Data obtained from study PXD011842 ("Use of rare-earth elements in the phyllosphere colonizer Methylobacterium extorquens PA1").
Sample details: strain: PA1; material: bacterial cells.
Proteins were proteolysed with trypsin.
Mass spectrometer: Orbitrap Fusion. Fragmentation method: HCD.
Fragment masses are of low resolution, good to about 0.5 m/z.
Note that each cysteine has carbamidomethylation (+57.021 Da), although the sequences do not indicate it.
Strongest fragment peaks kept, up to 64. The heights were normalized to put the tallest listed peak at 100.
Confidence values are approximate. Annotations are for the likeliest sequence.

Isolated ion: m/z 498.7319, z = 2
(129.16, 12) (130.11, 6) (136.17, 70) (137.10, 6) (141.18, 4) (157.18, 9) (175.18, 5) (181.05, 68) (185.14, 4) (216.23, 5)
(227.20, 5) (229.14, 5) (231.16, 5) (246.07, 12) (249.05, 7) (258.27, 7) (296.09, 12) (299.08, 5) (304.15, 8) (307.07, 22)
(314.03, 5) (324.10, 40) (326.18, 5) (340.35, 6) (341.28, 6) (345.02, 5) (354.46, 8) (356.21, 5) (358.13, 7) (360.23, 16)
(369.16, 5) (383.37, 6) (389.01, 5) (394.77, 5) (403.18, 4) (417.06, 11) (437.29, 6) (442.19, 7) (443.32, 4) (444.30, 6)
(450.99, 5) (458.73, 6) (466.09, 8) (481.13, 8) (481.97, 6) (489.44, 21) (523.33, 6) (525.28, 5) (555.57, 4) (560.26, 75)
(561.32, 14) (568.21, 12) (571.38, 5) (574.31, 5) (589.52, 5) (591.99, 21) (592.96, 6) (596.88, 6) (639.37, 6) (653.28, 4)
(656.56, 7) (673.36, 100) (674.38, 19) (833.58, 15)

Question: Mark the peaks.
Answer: 175.18 is y1, 246.07 is y2, 360.23 is y3, 560.26 is y5, 673.36 is y6, 833.58 is y7, 417.06 is y7^2, 324.10 is b2, 437.29 is b3, 157.18 is y1-H2O, 229.14 is y2-NH3, 307.07 is b2-NH3, 296.09 is a2, 561.32 is y5 isotope, 674.38 is y6 isotope

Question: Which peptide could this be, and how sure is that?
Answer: {"YCLAENAR": 0.99}

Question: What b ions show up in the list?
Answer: b2 and b3.

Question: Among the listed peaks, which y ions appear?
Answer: y1, y2, y3, y5, y6 and y7.

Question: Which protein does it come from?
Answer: AMP-binding protein (KEC54_01480, A0AAX3WIE2), residues 18 to 25; it is shared, with other genes numbering 2.